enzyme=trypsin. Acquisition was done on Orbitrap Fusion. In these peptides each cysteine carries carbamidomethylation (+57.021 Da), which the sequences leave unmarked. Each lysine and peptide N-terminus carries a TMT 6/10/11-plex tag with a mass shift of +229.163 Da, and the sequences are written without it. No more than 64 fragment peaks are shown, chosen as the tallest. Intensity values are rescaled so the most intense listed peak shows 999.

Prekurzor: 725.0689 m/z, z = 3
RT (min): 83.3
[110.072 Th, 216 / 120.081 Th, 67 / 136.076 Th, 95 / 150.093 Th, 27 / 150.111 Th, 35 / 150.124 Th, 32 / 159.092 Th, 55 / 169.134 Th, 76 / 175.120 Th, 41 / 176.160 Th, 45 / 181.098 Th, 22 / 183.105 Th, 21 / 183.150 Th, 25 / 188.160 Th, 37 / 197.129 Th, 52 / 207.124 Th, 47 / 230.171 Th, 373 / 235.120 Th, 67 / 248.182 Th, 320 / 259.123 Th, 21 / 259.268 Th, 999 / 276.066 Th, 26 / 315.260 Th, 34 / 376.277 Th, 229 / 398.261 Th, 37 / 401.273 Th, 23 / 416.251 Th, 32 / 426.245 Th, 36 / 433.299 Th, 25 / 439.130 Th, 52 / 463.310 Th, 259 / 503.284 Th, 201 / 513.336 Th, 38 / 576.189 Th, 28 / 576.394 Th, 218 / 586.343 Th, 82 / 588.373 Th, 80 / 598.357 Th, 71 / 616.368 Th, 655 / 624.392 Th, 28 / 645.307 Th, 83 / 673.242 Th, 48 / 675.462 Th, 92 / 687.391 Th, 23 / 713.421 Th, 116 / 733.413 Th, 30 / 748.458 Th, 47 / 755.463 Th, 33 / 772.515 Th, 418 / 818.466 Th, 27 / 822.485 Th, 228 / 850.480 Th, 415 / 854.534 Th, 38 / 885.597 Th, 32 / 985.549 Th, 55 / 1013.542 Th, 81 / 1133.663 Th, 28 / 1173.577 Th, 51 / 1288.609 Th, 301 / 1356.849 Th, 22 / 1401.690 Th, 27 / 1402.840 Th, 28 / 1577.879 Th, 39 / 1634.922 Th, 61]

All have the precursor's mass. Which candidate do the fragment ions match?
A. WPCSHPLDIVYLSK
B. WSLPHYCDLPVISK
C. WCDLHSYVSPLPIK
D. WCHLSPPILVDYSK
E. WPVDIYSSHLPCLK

Option B. b and y ions with a match: 4 for A, 15 for B, 2 for C, 3 for D and 2 for E.

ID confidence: very high
Peak annotations: 110.072 = imm(H) | 136.076 = imm(Y) | 159.092 = imm(W) | 169.134 = int PV-CO | 197.129 = int PV | 207.124 = int PH-CO | 230.171 = cleaved tag | 235.120 = int PH | 276.066 = int CD | 376.277 = y1 | 416.251 = b1 | 439.130 = int YCD | 463.310 = y2 | 503.284 = b2 | 576.189 = int HYCD | 576.394 = y3 | 588.373 = a3 | 598.357 = b3-H2O | 616.368 = b3 | 673.242 = int PHYCD | 675.462 = y4 | 713.421 = b4 | 772.515 = y5 | 822.485 = a5 | 850.480 = b5 | 885.597 = y6 | 985.549 = a6 | 1013.542 = b6 | 1173.577 = b7 | 1288.609 = b8 | 1401.690 = b9